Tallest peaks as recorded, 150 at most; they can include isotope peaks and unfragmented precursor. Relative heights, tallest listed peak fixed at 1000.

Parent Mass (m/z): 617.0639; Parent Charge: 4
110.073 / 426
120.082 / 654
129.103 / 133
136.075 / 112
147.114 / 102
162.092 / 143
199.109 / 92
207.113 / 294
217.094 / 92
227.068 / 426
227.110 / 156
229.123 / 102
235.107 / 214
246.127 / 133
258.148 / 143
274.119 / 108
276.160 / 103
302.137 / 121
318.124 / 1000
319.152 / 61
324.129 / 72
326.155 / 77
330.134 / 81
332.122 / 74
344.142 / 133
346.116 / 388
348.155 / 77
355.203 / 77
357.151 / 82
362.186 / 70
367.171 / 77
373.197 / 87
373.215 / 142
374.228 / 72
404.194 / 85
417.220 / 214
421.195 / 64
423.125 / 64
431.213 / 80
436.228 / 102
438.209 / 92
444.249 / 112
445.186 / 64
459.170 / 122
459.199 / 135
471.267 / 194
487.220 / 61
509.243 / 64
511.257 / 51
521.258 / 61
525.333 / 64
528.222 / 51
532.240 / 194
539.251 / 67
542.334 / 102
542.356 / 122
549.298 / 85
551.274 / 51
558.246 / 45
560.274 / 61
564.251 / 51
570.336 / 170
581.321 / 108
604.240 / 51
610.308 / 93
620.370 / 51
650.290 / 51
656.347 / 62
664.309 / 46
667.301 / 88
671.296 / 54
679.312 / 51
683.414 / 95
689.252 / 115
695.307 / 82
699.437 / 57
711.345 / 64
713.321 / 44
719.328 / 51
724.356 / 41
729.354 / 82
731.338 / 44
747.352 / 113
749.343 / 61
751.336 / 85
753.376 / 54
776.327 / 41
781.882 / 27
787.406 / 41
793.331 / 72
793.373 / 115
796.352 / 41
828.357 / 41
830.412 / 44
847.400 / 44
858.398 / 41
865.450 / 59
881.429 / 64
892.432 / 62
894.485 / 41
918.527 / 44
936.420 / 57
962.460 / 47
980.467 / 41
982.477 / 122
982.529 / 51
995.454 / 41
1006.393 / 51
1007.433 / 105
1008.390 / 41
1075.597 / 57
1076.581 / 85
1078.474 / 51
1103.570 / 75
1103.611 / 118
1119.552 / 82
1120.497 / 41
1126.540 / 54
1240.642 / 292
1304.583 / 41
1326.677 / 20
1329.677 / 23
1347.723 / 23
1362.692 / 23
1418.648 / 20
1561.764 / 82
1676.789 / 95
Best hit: RSGIGVIAYGEHVYAVGGFDGANR (prob. 0.99)
Modified residues: none | Elemental formula: C109H165N33O33 | Mass error: +0.7 ppm | Intensity explained: 25% | Cleavages seen: 12 of 23 | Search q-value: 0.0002 | Organism: Mus musculus | Observed mass: 2464.226 Da
Ion assignments: 110.073 (immonium H) | 120.082 (immonium F) | 136.075 (immonium Y) | 227.110 (b2-NH3) | 324.129 (int(GEH)) | 417.220 (y4) | 438.209 (y9-NH3^2) | 471.267 (b5) | 532.240 (y5) | 570.336 (b6) | 679.312 (y6) | 683.414 (b7) | 776.327 (y8-NH3) | 787.406 (b15^2) | 793.373 (y8) | 847.400 (y16-H2O^2) | 865.450 (b17^2) | 892.432 (y9) | 1103.570 (b11) | 1126.540 (y11) | 1240.642 (b12)

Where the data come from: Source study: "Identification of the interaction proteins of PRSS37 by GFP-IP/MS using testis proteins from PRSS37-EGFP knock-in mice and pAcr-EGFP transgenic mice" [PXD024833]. Sampled organism(s): Mus musculus. Sample conditions: material: testis; genotype: PRSS37-EGFP knock-in heterozygous; extract: anti-GFP immunoprecipitation. The sample was digested using trypsin. The peptides were measured on TripleTOF 5600.